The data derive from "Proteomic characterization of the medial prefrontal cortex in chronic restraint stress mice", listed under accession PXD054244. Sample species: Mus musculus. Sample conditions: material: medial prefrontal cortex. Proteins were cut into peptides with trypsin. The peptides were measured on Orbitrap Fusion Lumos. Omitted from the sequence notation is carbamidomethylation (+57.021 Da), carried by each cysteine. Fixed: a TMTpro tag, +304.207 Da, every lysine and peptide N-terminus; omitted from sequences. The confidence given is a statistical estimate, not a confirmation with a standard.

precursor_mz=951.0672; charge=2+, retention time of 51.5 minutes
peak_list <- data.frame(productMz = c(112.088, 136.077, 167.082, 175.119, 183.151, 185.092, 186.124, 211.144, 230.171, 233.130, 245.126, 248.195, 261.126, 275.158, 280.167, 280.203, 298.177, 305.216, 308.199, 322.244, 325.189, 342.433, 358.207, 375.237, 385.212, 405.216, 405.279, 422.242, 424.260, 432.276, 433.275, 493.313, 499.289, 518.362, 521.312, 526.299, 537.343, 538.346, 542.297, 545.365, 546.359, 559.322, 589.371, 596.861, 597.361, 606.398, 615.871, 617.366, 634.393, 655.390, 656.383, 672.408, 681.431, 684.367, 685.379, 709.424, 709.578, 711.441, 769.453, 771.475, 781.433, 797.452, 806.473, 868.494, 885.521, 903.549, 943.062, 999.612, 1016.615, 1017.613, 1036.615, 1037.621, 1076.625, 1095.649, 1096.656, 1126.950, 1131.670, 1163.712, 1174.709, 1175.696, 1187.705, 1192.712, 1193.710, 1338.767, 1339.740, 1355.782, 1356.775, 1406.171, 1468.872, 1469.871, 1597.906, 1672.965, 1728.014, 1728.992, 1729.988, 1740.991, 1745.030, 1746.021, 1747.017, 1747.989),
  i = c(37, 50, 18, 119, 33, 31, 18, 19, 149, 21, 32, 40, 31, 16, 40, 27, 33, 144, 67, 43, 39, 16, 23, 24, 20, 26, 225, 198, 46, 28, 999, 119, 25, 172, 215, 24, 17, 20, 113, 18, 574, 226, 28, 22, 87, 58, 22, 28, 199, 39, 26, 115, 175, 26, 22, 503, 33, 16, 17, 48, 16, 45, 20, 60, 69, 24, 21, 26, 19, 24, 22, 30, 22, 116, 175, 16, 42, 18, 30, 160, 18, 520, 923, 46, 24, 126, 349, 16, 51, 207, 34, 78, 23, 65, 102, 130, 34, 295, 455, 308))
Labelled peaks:
- 175.119: y1 +R
- 375.237: y3 +LS
- 559.322: y5 +PS
- 672.408: y6 +L
- 771.475: y7 +V
- 885.521: y8 +N
- 1095.649: y10 +PI
- 1192.712: y11 +P
- 596.861: y11^2+
- 1355.782: y12 +Y
- 1468.872: y13 +I
- 433.275: b1 +Q
- 546.359: b2 +I
- 709.424: b3 +Y
- 806.473: b4 +P
- 1016.615: b6 +PI
- 245.126: y2-17
- 358.207: y3-17
- 542.297: y5-17
- 868.494: y8-17
- 1174.709: y11-18
- 1175.696: y11-17
- 405.279: a1
- 518.362: a2
- 681.431: a3
- 167.082: int PS-18
- 183.151: int PI-28
- 185.092: int PS
- 211.144: int PI
- 233.130: int YP-28
- 261.126: int YP
- 280.167: int LPS-18
- 298.177: int LPS
- 308.199: int PPI
- 325.189: int PIN
- 385.212: int PSLS
- 422.242: int PPIN
- 424.260: int PINV
- 521.312: int PPINV
- 537.343: int PINVL
- 634.393: int PPINVL
- 112.088: Imm-R-17
- 136.077: Imm-Y
- 305.216: intact tag
Assignment: QIYPPINVLPSLSR
Est. probability: 0.99
Elemental formula: C82[13C]7H146N20[15N]2O23; Calculated mass: 1900.1107 Da; Explained intensity: 56%; Cleavages seen: 10 of 13; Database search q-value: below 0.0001; Taxon: Mus musculus; Precursor neutral mass: 1900.120 Da; Order not shown by the fragments: P5-I6, P10-S11, L12-S13